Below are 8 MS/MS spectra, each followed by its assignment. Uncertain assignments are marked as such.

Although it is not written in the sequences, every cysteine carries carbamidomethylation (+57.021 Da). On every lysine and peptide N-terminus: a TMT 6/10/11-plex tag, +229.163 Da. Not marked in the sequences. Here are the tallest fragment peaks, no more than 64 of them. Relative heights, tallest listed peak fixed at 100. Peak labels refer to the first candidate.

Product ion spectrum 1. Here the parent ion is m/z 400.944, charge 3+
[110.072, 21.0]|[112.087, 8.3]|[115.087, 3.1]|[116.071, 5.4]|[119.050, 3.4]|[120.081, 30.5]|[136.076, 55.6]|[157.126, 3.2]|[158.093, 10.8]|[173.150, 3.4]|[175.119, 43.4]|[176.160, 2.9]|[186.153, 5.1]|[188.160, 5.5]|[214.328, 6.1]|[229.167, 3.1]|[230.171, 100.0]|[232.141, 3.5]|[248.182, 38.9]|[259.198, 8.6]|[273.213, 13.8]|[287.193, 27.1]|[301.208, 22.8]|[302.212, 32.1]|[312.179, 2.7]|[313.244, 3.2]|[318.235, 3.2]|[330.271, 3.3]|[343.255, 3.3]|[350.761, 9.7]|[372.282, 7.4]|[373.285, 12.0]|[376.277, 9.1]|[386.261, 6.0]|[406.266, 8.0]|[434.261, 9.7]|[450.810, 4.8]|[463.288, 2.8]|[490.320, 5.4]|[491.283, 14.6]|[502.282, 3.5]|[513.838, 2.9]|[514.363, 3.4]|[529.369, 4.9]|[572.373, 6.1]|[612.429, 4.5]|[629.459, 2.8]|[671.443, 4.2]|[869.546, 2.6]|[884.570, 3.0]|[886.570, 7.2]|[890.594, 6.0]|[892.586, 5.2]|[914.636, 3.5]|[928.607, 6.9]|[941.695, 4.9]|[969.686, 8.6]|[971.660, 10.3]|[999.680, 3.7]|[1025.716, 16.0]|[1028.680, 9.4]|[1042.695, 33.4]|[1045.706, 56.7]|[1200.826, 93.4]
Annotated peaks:
ion	m/z
intact tag	230.171
parent	1200.826
y1	175.119
b1	287.193
y1-NH3	158.093
a1	259.198
b5	969.686
Imm-R-NH3	112.087
a2	372.282
y3-NH3	572.373
a5	941.695
b4	612.429
y4-NH3	671.443
y6	914.636
y2	232.141
Ranking: {"GLIVKGR": "75%", "GLLVKGR": "15%"}
The sequence fits with Ile and with Leu.

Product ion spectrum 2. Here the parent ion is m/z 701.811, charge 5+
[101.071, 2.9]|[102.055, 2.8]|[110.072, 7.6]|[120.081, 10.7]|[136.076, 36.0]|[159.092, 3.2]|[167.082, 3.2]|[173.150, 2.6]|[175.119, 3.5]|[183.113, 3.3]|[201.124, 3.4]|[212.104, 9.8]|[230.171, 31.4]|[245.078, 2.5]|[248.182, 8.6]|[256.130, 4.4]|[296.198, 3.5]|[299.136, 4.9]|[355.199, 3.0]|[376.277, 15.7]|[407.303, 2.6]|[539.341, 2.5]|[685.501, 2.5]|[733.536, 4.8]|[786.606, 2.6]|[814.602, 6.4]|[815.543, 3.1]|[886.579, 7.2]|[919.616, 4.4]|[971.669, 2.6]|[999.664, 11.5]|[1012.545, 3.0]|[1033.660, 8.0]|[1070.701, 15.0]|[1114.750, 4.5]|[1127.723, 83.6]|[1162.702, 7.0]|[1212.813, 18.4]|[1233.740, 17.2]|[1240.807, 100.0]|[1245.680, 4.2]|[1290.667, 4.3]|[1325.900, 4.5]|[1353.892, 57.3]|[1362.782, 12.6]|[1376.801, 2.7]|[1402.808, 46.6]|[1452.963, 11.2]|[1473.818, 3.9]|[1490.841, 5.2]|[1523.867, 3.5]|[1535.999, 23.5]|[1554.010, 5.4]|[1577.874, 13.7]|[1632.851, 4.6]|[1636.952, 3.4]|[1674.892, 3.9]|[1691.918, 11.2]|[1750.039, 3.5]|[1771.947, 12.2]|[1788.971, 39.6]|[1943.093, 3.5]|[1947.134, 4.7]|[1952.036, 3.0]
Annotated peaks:
ion	m/z
b8	1240.807
b7	1127.723
b9	1353.892
y11	1788.971
Imm-Y	136.076
intact tag	230.171
b11-H2O	1535.999
a8	1212.813
y6	1233.740
y1	376.277
b6	1070.701
y9	1577.874
y7	1362.782
y11-NH3	1771.947
b5	999.664
y10	1691.918
b10	1452.963
internal PN	212.104
y4	1033.660
b4	886.579
y5	1162.702
b11	1554.010
y8	1490.841
internal PNS	299.136
y2	733.536
a9	1325.900
y3	919.616
y8-NH3	1473.818
y10-NH3	1674.892
internal VT	201.124
internal VT-H2O	183.113
Imm-W	159.092
b3	815.543
y12	1952.036
Imm-Q	101.071
Imm-E	102.055
a5	971.669
Ranking: {"VKEALAGLLVTYPNSQEAENWKK": "99%"}
Protein match: Microtubule-actin cross-linking factor 1, isoforms 1/2/3/4/5 (MACF1, Q9UPN3); Organism: Homo sapiens

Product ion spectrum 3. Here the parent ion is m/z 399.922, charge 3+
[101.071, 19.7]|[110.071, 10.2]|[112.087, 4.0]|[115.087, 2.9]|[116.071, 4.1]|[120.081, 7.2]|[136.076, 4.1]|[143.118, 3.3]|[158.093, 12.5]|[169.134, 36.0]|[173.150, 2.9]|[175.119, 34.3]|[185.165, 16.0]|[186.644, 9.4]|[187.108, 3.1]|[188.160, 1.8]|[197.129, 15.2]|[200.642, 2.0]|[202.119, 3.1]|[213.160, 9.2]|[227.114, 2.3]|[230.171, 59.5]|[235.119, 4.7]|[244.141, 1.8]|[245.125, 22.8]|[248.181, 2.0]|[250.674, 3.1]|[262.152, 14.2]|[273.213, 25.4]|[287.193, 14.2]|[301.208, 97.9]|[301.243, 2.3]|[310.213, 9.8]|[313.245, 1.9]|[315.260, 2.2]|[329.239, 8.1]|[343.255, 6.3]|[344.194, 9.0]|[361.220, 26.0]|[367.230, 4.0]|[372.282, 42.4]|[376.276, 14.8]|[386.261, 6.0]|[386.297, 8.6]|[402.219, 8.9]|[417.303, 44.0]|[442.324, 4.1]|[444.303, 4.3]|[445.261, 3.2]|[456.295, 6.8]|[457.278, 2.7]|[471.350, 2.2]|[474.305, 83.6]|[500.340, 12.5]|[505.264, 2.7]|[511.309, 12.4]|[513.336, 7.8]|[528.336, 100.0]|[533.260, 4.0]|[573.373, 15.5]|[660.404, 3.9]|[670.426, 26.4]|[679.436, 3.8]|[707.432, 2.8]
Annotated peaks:
ion	m/z
b3	528.336
b1	301.208
y4	474.305
intact tag	230.171
a2	372.282
internal PV-CO	169.134
y1	175.119
y6	670.426
y3	361.220
a1	273.213
y2-NH3	245.125
Imm-Q	101.071
internal VL-CO	185.165
y5	573.373
internal PV	197.129
y2	262.152
y5++	287.193
y1-NH3	158.093
a3	500.340
b3-NH3	511.309
internal PVL	310.213
internal VL	213.160
y3-NH3	344.194
y4-H2O	456.295
Imm-R-NH3	112.087
internal VS	187.108
b5-NH3	707.432
y4-NH3	457.278
y2-H2O	244.141
Ranking: {"AVQPVLVSR": "99%"}
Protein match: Lysophosphatidylcholine acyltransferase 2 (LPCAT2, Q7L5N7); Organism: Homo sapiens

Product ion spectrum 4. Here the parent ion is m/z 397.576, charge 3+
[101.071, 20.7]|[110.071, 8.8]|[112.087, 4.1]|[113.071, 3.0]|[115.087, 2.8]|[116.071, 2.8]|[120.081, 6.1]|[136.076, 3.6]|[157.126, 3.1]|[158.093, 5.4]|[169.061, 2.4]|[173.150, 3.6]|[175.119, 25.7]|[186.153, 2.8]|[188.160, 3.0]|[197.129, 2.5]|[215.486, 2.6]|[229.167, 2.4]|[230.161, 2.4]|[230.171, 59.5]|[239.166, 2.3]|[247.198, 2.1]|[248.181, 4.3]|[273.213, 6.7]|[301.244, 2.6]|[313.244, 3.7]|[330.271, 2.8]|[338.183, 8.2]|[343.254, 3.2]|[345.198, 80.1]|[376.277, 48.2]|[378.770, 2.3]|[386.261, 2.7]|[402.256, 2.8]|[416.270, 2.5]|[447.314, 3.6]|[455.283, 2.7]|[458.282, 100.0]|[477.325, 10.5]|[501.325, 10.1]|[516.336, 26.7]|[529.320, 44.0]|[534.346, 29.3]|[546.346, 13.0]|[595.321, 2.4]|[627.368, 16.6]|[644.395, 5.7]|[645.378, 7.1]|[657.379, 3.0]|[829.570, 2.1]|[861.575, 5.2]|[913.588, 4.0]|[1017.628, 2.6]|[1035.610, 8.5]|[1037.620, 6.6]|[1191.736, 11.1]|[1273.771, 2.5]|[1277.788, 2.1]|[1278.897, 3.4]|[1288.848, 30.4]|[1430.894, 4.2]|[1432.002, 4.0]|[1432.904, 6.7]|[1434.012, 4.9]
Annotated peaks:
ion	m/z
b2	458.282
b1	345.198
intact tag	230.171
y1	376.277
b3	529.320
y3	534.346
y3-H2O	516.336
Imm-Q	101.071
y2	477.325
a3	501.325
y4-NH3	645.378
y4-H2O	644.395
b4	657.379
y2-H2O++	230.161
y2++	239.166
Ranking: {"DLAQGTK": "80%", "DIAQGTK": "15%"}
The sequence fits with Ile and with Leu.

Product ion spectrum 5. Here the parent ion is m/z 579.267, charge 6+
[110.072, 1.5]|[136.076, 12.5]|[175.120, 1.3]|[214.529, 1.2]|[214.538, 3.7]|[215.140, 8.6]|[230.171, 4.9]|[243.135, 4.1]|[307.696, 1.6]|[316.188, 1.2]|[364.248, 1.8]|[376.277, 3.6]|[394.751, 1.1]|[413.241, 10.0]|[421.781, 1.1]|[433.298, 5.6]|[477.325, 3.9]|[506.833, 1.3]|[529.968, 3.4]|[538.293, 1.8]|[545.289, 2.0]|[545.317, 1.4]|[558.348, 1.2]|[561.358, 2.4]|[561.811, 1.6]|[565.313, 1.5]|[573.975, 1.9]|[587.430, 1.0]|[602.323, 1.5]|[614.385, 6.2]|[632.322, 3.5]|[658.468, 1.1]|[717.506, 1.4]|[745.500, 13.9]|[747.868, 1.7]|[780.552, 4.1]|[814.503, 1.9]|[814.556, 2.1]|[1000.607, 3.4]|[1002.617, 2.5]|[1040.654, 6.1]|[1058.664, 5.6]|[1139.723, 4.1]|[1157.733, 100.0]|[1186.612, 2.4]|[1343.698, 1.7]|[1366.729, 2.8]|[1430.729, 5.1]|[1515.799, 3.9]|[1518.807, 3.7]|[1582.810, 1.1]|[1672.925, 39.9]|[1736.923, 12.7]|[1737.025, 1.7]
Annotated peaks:
ion	m/z
Imm-Y	136.076
y2	433.298
intact tag	230.171
y1	376.277
b5	632.322
y3	561.358
b4	545.289
Imm-H	110.072
Ranking: {"SGGNSYGSGGASYNPGSHGGYGGGSGGGSSYQGK": "60%", "another sequence or form": "40%"}

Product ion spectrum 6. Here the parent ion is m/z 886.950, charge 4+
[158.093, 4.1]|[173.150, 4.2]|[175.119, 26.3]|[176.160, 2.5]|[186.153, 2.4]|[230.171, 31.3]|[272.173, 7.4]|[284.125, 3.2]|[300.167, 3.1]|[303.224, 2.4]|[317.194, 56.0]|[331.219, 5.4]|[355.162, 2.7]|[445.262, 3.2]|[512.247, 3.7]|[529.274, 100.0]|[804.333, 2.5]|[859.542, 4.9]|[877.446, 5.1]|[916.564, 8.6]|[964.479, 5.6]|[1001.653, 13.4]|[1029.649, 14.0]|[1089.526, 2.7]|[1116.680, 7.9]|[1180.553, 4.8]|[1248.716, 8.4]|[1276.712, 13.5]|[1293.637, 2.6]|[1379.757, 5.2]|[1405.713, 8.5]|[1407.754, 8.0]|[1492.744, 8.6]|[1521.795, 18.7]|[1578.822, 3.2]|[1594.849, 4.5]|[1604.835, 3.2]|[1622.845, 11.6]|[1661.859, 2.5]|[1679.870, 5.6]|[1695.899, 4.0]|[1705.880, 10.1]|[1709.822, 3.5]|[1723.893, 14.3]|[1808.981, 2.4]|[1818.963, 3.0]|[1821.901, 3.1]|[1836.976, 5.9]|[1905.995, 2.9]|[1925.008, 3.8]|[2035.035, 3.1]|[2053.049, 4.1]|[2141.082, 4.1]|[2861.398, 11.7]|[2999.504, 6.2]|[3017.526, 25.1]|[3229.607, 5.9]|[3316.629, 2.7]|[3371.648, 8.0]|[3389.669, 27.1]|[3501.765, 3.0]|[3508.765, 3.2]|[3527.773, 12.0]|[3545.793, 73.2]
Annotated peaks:
ion	m/z
y5	529.274
y3	317.194
intact tag	230.171
y1	175.119
b10	1521.795
b12	1723.893
b6	1029.649
b8	1276.712
a6	1001.653
b11	1622.845
b12-H2O	1705.880
y11	1492.744
b5	916.564
y10	1405.713
a8	1248.716
b9	1407.754
b7	1116.680
b21-NH3	2999.504
b13	1836.976
b1	331.219
a9	1379.757
internal PFKCD	877.446
b4	859.542
a11	1594.849
b15	2053.049
y1-NH3	158.093
a12	1695.899
y5-NH3	512.247
internal PDA	284.125
b2	445.262
b11-H2O	1604.835
y3-NH3	300.167
y14	1821.901
b15-H2O	2035.035
b13-H2O	1818.963
b14-H2O	1905.995
internal PDAA	355.162
y7	804.333
a13	1808.981
a1	303.224
Ranking: {"TNGKGISCMNTTLSESPFKCDPDAAR": "99%"}
Protein match: Inorganic pyrophosphatase (PPA1, Q15181); Organism: Homo sapiens

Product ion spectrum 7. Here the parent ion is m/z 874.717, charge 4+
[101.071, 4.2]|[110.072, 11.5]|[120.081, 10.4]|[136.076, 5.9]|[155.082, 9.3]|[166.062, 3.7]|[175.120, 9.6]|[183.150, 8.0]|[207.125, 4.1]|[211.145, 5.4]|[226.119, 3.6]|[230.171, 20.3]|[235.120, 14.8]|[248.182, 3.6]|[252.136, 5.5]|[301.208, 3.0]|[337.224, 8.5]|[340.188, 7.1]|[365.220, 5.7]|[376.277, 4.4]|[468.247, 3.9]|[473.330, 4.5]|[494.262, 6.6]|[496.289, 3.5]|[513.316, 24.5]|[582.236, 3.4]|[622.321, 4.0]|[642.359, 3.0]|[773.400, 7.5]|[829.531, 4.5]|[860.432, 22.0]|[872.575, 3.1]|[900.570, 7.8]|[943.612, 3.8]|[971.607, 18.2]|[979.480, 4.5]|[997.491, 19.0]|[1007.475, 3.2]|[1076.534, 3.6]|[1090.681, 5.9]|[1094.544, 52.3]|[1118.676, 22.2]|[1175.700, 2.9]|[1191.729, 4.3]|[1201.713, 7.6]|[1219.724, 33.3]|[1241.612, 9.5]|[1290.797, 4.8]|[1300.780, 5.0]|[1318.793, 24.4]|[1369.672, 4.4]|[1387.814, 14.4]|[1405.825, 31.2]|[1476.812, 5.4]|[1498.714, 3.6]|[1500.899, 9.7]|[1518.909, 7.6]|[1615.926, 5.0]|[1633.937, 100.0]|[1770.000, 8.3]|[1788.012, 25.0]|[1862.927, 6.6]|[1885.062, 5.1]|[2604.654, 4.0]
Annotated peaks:
ion	m/z
b12	1633.937
y9	1094.544
b8	1219.724
b10	1405.825
b14	1788.012
y4	513.316
b9	1318.793
b7	1118.676
y7	860.432
intact tag	230.171
y8	997.491
b6	971.607
internal PH	235.120
b10-H2O	1387.814
Imm-H	110.072
Imm-F	120.081
b11-H2O	1500.899
y1	175.120
y10	1241.612
internal PG	155.082
b14-H2O	1770.000
internal PL-CO	183.150
b5	900.570
b8-H2O	1201.713
b11	1518.909
y6	773.400
internal PLE	340.188
y16	1862.927
internal PGPLE	494.262
a7	1090.681
internal PGPL	365.220
internal PGP	252.136
internal PL	211.145
b15	1885.062
b9-H2O	1300.780
b12-H2O	1615.926
a9	1290.797
y8-H2O	979.480
b4	829.531
y11	1369.672
a8	1191.729
Imm-Q	101.071
internal PH-CO	207.125
internal PGPLEQ	622.321
internal PLEQ	468.247
a6	943.612
y12	1498.714
y9-H2O	1076.534
internal PQ	226.119
y4-NH3	496.289
internal PHSME	582.236
a5	872.575
b1	301.208
y5	642.359
Ranking: {"AGNKAAFTVSLDPGPLEQFPHSMEPQLR": "99%"}
Protein match: mRNA turnover protein 4 homolog (MRTO4, Q9UKD2); Organism: Homo sapiens

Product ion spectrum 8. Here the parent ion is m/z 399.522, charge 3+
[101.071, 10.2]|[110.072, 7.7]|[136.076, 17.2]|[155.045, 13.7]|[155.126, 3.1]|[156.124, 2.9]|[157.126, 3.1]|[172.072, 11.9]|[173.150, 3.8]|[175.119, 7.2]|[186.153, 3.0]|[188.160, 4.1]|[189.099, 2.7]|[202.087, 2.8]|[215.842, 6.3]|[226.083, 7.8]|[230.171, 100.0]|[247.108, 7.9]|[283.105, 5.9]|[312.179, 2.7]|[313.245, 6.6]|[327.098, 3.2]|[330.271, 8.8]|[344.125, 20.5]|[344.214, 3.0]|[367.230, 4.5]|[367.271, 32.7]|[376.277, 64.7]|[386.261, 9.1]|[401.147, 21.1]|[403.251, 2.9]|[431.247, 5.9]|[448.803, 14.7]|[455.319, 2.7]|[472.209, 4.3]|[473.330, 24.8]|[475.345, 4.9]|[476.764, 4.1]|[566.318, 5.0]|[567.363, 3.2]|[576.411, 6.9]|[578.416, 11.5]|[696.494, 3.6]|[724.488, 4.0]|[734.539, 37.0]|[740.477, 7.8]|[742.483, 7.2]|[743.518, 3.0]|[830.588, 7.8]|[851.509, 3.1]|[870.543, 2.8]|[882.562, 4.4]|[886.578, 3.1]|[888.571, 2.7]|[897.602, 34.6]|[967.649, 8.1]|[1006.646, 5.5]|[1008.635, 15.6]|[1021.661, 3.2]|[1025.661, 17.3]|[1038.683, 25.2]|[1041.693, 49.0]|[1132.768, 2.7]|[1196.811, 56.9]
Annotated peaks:
ion	m/z
intact tag	230.171
Imm-Y	136.076
Imm-H	110.072
y1	175.119
b3	431.247
y3	472.209
b2	344.214
a3	403.251
y2	312.179
Ranking: {"GGSYMCHR": "90%"}
Protein match: Formylglycine-generating enzyme (SUMF1, Q8NBK3); Organism: Homo sapiens

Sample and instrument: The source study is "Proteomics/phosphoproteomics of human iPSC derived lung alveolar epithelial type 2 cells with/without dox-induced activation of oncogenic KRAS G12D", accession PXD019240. Species sampled: Homo sapiens. Enzymatic digestion was performed using trypsin. Run on Q Exactive HF-X. The software merged each recognised isotope cluster into one peak at charge 1.